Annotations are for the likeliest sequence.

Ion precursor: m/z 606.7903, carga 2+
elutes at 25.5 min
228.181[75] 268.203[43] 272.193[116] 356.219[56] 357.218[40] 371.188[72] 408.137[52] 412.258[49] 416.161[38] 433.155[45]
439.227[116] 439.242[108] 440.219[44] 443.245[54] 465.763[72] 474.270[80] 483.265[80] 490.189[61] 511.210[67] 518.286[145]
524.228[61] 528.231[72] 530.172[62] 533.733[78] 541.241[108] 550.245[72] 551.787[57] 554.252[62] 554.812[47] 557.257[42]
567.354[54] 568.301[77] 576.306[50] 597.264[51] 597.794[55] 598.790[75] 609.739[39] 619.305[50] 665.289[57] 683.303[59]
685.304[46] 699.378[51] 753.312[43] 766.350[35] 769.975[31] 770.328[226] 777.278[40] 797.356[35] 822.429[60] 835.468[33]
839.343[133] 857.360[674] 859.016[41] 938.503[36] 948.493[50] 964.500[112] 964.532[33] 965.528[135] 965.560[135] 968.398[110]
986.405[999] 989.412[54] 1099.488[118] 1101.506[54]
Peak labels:
* 356.219 = b3
* 408.137 = int(EDY)
* 433.155 = int(ESSE)
* 439.227 = y3
* 443.245 = b4
* 541.241 = y9-H2O++
* 550.245 = y9++
* 554.252 = y4
* 597.794 = p-H2O++
* 665.289 = y5-H2O
* 683.303 = y5
* 753.312 = y6-NH3
* 770.328 = y6
* 839.343 = y7-H2O
* 857.360 = y7
* 968.398 = y8-H2O
* 986.405 = y8
* 1099.488 = y9
Candidate: LLESSEDYTR [confident, 99%]
Chemical formula: C51H81N13O21 | Monoisotopic mass: 1211.5670 Da | Precursor mass error: -0.8 ppm | Intensity explained: 51% | Precursor neutral mass: 1211.566 Da

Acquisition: Source organism: Flavobacterium johnsoniae. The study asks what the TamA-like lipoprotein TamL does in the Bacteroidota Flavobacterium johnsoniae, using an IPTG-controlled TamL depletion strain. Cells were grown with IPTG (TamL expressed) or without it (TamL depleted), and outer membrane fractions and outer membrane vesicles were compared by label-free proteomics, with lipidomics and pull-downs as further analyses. enzyme=trypsin. Data were collected on timsTOF Pro.